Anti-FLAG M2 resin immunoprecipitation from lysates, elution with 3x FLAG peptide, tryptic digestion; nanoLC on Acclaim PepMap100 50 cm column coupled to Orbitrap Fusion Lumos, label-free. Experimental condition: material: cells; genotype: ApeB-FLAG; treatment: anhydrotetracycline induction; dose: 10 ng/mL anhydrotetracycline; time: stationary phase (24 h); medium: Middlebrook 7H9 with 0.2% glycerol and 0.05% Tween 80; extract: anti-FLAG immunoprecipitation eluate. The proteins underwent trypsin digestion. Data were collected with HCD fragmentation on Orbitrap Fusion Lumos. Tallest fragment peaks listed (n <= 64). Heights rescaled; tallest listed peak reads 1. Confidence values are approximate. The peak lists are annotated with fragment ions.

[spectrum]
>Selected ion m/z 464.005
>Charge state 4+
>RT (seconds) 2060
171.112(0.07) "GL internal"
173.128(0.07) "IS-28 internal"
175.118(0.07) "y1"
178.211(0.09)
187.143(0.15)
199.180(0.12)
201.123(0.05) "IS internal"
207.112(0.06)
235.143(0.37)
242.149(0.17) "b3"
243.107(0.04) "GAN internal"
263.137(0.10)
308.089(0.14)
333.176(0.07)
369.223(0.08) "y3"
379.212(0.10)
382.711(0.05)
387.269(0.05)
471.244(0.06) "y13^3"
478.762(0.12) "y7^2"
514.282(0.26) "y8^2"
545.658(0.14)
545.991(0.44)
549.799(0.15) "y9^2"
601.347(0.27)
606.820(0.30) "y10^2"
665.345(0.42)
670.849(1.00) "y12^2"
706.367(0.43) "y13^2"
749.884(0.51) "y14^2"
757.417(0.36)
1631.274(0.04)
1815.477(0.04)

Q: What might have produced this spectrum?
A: AGLISAGANAAFFRHPPR
Posterior probability: 0.99